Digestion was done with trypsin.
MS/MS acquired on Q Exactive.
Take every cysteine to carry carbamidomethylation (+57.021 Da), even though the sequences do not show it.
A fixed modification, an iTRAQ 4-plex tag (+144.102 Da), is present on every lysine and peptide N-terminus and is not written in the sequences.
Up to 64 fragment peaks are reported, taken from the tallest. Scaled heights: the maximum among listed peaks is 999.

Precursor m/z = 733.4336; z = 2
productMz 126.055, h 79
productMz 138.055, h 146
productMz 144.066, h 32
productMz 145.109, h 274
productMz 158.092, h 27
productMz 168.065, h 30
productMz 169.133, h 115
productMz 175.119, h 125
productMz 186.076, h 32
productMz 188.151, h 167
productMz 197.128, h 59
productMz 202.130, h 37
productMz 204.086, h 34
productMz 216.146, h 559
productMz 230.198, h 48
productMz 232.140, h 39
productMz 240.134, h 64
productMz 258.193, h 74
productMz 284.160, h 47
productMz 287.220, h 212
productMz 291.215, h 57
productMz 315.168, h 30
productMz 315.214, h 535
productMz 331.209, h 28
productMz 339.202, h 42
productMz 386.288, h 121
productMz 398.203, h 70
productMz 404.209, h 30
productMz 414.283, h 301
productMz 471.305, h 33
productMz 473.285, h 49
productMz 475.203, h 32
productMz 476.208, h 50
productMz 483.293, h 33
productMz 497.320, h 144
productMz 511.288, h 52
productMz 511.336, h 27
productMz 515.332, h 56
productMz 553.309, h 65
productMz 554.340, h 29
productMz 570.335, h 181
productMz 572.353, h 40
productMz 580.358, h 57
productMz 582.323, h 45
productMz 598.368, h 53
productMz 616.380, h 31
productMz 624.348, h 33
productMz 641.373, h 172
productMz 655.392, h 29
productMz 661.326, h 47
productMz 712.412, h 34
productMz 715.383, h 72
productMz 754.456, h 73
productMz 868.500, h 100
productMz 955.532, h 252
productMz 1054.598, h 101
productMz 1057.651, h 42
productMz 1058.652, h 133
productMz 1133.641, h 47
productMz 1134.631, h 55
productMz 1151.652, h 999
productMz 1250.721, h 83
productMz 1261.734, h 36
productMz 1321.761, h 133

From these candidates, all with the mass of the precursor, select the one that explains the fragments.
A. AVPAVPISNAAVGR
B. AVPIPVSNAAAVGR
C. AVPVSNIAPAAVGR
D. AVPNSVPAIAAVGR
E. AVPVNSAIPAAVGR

Pick C, AVPVSNIAPAAVGR.

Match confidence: confident
Assignments: 175.119 -> y1, 232.140 -> y2, 331.209 -> y3, 473.285 -> y5, 570.335 -> y6, 641.373 -> y7, 754.456 -> y8, 868.500 -> y9, 955.532 -> y10, 1054.598 -> y11, 1151.652 -> y12, 1250.721 -> y13, 216.146 -> b1, 315.214 -> b2, 511.336 -> b4, 598.368 -> b5, 712.412 -> b6, 158.092 -> y1-NH3, 553.309 -> y6-NH3, 624.348 -> y7-NH3, 1133.641 -> y12-H2O, 1134.631 -> y12-NH3, 580.358 -> b5-H2O, 188.151 -> a1, 287.220 -> a2, 169.133 -> int. VP-CO, 197.128 -> int. VP, 240.134 -> int. APA, 284.160 -> int. PVS, 315.168 -> int. SNI, 339.202 -> int. PAAV, 398.203 -> int. PVSN, 511.288 -> int. PVSNI, 582.323 -> int. PVSNIA, 145.109 -> whole tag